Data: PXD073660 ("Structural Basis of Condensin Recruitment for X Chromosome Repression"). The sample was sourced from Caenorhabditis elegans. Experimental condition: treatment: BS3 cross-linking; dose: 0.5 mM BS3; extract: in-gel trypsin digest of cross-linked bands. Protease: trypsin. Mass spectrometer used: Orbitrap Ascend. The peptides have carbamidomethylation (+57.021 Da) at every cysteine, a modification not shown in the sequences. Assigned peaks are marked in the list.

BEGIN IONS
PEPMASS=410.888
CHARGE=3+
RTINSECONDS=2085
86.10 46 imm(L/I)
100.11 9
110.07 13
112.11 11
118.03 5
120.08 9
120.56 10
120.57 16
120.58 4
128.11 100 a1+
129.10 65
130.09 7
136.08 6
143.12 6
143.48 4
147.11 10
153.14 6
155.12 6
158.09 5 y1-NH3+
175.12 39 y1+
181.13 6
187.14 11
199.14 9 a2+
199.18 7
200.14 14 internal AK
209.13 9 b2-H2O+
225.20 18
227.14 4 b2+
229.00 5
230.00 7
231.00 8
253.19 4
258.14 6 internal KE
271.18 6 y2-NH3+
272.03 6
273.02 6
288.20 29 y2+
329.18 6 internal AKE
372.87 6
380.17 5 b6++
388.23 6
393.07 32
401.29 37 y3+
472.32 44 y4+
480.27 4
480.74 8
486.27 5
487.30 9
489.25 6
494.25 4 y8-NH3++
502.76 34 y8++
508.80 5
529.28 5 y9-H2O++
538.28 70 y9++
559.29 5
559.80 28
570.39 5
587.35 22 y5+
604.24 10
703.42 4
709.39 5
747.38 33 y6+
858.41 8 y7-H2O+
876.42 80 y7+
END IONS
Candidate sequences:
  [+42.0106]-IAKECDALIR (0.85)
Modifications: acetylation on the N-terminus
Molecular formula: C52H91N15O17S
Calculated monoisotopic mass: 1229.6438 Da
Bond coverage: 9 of 9
Protein: Mitotic chromosome and X-chromosome-associated protein mix-1 (mix-1, Q09591)